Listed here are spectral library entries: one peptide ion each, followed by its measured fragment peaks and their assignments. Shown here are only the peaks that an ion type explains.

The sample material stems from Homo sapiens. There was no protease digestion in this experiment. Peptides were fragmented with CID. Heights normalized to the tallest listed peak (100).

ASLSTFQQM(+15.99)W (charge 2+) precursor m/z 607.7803
755.316;100.0 y5
1010.460;81.3 b9
480.190;79.9 y3
856.362;77.4 y6
589.298;58.2 b6-H2O
735.365;55.1 b7
352.132;46.9 y2
943.393;44.1 y7
863.423;35.6 b8
717.351;35.2 b7-H2O
359.191;30.1 b4
575.779;25.5 prec-CH4SO++
442.228;22.4 b5-H2O
591.225;20.9 y4-NH3
205.096;12.6 y1
254.149;10.6 b3-H2O
992.452;9.1 b9-H2O
463.164;8.3 y3-NH3
341.181;7.7 b4-H2O
460.239;7.5 b5
462.180;7.3 y3-H2O
Probability correct: 0.99

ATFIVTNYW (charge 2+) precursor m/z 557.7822
583.250;100.0 y4
532.312;79.0 b5
910.465;8.6 b8
682.318;7.2 y5
633.359;5.1 b6
482.203;4.9 y3
433.242;4.8 b4
514.300;4.4 b5-H2O
368.159;3.6 y2
205.097;3.5 y1
504.316;1.2 a5
893.441;1.1 b8-NH3
Probability correct: 0.99